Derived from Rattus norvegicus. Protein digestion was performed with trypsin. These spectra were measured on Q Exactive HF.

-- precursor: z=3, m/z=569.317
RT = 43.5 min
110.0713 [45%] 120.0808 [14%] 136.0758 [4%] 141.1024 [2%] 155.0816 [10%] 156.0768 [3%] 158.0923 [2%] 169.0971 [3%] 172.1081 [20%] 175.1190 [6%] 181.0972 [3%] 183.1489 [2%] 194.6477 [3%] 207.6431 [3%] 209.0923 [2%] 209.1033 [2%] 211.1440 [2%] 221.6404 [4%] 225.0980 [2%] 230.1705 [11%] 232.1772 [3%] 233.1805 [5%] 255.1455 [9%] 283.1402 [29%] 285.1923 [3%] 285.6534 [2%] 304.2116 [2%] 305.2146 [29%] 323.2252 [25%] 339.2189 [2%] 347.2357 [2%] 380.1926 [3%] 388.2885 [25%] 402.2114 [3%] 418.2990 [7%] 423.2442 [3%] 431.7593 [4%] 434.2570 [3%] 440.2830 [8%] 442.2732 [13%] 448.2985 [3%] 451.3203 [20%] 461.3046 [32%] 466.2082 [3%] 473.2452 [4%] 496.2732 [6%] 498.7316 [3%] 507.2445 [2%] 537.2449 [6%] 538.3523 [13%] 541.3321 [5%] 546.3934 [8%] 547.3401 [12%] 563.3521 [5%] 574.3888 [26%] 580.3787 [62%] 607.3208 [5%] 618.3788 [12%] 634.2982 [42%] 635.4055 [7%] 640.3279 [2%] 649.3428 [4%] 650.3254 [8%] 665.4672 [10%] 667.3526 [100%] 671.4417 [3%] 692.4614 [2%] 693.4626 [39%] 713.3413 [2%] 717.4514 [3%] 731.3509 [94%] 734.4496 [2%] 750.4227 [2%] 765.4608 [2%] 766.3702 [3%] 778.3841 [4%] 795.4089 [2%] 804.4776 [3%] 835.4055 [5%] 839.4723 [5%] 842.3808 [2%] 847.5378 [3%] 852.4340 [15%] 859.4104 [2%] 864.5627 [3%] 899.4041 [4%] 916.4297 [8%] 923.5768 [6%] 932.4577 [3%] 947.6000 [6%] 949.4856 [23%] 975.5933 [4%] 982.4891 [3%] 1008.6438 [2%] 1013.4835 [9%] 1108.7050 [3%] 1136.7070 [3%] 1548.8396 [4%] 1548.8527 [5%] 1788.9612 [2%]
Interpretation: FK[TMTpro]LPGQPPASM[Oxidation]GR (very strong, 99%)
Mods: a TMTpro tag on K2 and oxidation on M11; Calculated mass: 1704.9306 Da; Observed mass: 1704.929 Da
Identified fragments:
667.35	y7-CH4SO
731.35	y7
580.38	b2
634.30	y6
693.46	b3
305.21	intact tag
283.14	int(PGQ)
949.49	y10-CH4SO
852.43	y9-CH4SO
120.08	immonium F
665.47	a3
1013.48	y10
916.43	y9
175.12	y1
947.60	a6
537.24	y5
563.35	b2-NH3
975.59	b6
899.40	y9-NH3
473.25	y5-CH4SO
466.21	y4
380.19	int(PGQP)
498.73	y10-NH3++
847.54	b5
402.21	y4-CH4SO
507.24	y10++
795.41	y8-CH4SO
158.09	y1-NH3
347.24	b3++
859.41	y8
842.38	y8-NH3
713.34	y7-H2O